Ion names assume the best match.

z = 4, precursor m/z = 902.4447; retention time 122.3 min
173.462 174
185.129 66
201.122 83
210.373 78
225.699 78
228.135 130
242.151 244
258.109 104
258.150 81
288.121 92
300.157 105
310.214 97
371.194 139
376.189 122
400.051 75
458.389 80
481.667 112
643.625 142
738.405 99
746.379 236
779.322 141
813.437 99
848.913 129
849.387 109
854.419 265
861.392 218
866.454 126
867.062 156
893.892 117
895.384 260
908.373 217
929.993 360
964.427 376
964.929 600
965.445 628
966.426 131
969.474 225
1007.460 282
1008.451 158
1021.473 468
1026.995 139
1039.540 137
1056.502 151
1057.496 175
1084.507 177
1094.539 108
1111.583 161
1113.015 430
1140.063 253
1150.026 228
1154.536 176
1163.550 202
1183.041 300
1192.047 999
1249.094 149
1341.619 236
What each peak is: b2 (242.15), b3 (371.19), y12 2+ (746.38), b7 (813.44), y14 2+ (854.42), y16 2+ (969.47), y17 2+ (1027.00), y18 2+ (1084.51), y19 2+ (1113.02), y20-H2O 2+ (1154.54), y21-H2O 2+ (1183.04), y21 2+ (1192.05)
Possible peptides:
1. LQELESLIANLGTGDDMVTDQAFEDRLKEAER	high
Formula: C152H248N42O57S; Calculated mass: 3605.7519 Da; Precursor mass error: -0.6 ppm; Share of listed intensity explained: 30%; From protein: Laminin subunit gamma-1 (Lamc1, P02468); Position in protein: 1047-1078; Precursor neutral mass: 3605.750 Da; Order not fixed by the main ion series: L1-Q2, L4-L7, I8-L11, G12-T13, M17-V18, T19-D20, Q21-R32

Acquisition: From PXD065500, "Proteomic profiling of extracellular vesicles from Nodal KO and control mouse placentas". The origin of the sample is Mus musculus. Sample conditions: material: placental extracellular vesicles; time: embryonic day 10.5; extract: size exclusion chromatography EVs, gel band. The digestion used trypsin. Instrument of acquisition: Orbitrap Fusion.